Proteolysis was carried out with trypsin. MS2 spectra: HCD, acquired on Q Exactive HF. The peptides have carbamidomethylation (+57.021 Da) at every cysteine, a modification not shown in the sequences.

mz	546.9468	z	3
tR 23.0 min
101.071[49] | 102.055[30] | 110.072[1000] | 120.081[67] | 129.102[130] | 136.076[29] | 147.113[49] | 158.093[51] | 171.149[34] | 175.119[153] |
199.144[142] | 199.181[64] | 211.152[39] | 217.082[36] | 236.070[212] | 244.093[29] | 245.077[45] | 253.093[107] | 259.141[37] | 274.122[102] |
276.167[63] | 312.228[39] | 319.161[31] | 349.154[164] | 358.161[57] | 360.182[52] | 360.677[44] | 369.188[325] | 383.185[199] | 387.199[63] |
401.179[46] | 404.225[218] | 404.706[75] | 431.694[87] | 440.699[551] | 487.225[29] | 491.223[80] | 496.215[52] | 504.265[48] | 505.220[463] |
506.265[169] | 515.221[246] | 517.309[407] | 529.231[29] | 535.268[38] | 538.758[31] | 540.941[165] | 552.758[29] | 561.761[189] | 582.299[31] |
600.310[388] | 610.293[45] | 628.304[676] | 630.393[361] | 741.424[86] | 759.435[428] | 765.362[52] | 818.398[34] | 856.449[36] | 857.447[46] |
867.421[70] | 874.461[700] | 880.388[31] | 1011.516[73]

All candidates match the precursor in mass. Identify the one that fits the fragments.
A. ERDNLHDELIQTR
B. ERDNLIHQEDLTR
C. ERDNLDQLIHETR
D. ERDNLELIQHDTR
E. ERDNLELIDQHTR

A, namely ERDNLHDELIQTR.

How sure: near certain
Identified fragments: [(110.072, "imm. H"), (874.461, "y7"), (628.304, "b5"), (440.699, "b7++"), (505.220, "b8++"), (759.435, "y6"), (517.309, "y4"), (600.310, "a5"), (630.393, "y5"), (515.221, "b4"), (404.225, "y3"), (383.185, "b6++"), (561.761, "b9++"), (506.265, "y8++"), (540.941, "prec-H2O+++"), (175.119, "y1"), (253.093, "int HD"), (431.694, "b7-H2O++"), (741.424, "y6-H2O"), (1011.516, "y8"), (276.167, "y2"), (387.199, "y3-NH3"), (358.161, "int DEL"), (765.362, "b6"), (496.215, "b8-H2O++"), (158.093, "y1-NH3"), (101.071, "imm. Q"), (401.179, "b3"), (610.293, "b5-H2O"), (245.077, "int DE"), (259.141, "y2-NH3"), (856.449, "y7-H2O"), (217.082, "int DE-CO"), (880.388, "b7"), (102.055, "a1"), (552.758, "b9-H2O++"), (487.225, "a4")]